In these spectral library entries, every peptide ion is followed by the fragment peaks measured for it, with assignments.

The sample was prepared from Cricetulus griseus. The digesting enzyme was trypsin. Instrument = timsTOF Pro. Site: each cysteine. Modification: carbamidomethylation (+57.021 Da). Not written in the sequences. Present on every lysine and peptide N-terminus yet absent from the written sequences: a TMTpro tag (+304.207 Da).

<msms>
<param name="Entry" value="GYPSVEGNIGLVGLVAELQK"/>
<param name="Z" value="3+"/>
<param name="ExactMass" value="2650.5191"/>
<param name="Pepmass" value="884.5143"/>
<moz>136.077 143.119 167.083 169.065 183.116 251.249 255.250 257.258 259.263 261.270 265.282 341.220 451.318 469.252 525.298 579.376 691.369 692.459 709.382 747.433 790.438 808.452 821.504 860.526 892.539 937.492 991.615 994.516 1108.559 1161.716 1204.631 1221.641 1261.638 1278.659 1345.739 1374.717 1391.741 1490.816 1529.818 1547.824</moz>
<rel>161 169 132 153 109 713 884 892 950 893 1000 255 213 131 195 472 112 428 190 146 97 524 363 197 592 227 241 127 635 196 233 767 305 905 177 108 207 184 94 117</rel>
<ion>"imm Y" "" "" "" "" "" "" "" "" "" "" "internal GLVA" "y1" "" "b2" "y2" "b4-18" "y3" "b4" "" "b5-18" "b5" "y4" "" "y5" "b6" "y6" "b7" "b8" "y8" "" "b9" "b10-17" "b10" "" "b11-17" "b11" "b12" "b13-18" "b13"</ion>
</msms>
Estimated probability: 99%

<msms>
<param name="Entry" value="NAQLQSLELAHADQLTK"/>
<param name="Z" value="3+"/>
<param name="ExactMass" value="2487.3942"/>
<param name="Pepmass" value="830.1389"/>
<moz>110.073 136.087 209.104 253.244 255.250 257.256 261.272 263.276 265.284 345.259 419.257 552.366 618.359 731.439 793.504 859.492 879.980 908.534 912.493 946.525 961.511 979.575 1041.592 1116.621 1165.135 1165.629 1168.146 1187.663 1188.648 1300.752 1481.838 1510.844 1551.940 1580.858 1695.894 1795.947 1936.033 2326.253 2472.374 2488.403</moz>
<rel>233 45 33 581 712 791 855 848 785 74 41 90 93 108 69 73 35 72 49 127 47 108 72 247 96 167 35 148 40 53 53 100 43 43 107 62 47 61 44 1000</rel>
<ion>"imm H" "" "" "" "" "" "" "" "" "" "b1" "y2" "b3" "b4" "y4" "b5" "" "y5" "b14^2" "b6" "" "y6" "b7-18" "y7" "" "" "" "y8" "b8" "y9" "" "" "" "b12" "b13" "" "" "" "" "precursor"</ion>
</msms>
Estimated probability: 99%

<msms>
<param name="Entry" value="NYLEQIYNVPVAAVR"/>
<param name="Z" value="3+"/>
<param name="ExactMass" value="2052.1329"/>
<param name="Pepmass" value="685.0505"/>
<moz>110.070 119.051 136.077 169.135 171.115 175.120 179.121 197.128 239.151 253.240 255.248 257.164 261.270 265.285 267.292 281.177 283.178 285.215 303.181 315.179 371.231 416.266 419.259 515.324 554.324 582.318 595.354 612.381 662.427 667.404 678.395 695.401 711.455 721.421 786.467 796.456 804.481 824.472 952.503 988.558</moz>
<rel>62 88 1000 531 96 135 63 240 137 520 556 707 591 546 551 81 99 191 60 79 100 63 233 50 142 556 81 660 56 49 50 392 88 55 62 82 102 452 330 365</rel>
<ion>"" "" "imm Y" "internal VP-28" "" "y1" "" "internal VP" "" "" "" "y2-17" "" "" "" "" "" "" "" "" "" "y4" "b1" "y5" "a2" "b2" "y6-17" "y6" "" "a3" "" "b3" "y7" "" "" "" "" "" "b5" "y9"</ion>
</msms>
Estimated probability: 99%